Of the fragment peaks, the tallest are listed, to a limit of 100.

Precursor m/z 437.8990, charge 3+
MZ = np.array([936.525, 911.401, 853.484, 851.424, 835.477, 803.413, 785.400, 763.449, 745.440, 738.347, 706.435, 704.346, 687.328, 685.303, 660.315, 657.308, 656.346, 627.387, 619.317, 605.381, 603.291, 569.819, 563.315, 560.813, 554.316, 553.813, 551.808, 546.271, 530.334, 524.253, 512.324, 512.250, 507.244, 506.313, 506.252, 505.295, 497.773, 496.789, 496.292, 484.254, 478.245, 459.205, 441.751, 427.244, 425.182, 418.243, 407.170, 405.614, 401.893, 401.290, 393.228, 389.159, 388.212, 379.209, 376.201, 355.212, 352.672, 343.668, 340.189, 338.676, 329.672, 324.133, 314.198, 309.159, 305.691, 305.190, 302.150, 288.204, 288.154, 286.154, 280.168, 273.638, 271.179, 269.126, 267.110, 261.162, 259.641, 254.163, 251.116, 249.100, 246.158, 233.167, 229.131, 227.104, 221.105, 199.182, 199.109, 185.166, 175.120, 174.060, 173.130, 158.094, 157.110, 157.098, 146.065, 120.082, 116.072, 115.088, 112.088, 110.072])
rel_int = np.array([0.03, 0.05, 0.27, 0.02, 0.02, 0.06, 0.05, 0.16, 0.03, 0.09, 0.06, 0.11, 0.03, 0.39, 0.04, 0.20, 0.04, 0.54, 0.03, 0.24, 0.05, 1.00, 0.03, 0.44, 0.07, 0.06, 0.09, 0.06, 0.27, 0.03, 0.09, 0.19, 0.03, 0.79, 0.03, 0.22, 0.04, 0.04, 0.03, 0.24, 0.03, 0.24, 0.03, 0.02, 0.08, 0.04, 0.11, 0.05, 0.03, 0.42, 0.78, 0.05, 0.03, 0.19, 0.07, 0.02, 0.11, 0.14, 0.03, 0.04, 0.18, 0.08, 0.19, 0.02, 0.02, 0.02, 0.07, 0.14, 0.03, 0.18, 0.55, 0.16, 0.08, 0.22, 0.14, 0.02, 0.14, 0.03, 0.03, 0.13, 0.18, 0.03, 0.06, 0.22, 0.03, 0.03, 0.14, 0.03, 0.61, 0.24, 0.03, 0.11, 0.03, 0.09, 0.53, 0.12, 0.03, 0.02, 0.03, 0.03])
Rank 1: [Acetyl]-MERPEPELIR (confidence 99%)
PTMs: acetylation on the N-terminus | Molecular formula: C56H94N16O18S | Explained intensity: 51% | Backbone bonds with an ion: 8 of 9 | Source protein: Neuroglobin (NGB, Q9NPG2) | Observed mass: 1310.675 Da
Matched peaks:
112.088 → immonium R-NH3
146.065 → a1
157.110 → y1-H2O
158.094 → y1-NH3
174.060 → b1
175.120 → y1
199.109 → internal PE-CO
227.104 → internal PE
254.163 → internal RP
271.179 → y2-NH3
286.154 → internal ER
288.204 → y2
305.190 → y5-H2O^2
314.198 → y5^2
340.189 → internal PEL
401.290 → y3
418.243 → y7-H2O^2
427.244 → y7^2
459.205 → b3
496.292 → y8-H2O^2
496.789 → y8-NH3^2
505.295 → y8^2
512.250 → internal ERPE
512.324 → y4-H2O
530.334 → y4
560.813 → y9-H2O^2
569.819 → y9^2
627.387 → y5
656.346 → p^2
657.308 → a5
685.303 → b5
835.477 → y7-H2O
853.484 → y7
911.401 → b7

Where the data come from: Species: Homo sapiens. The peptides come from proteins digested with trypsin. Fragmentation type: HCD.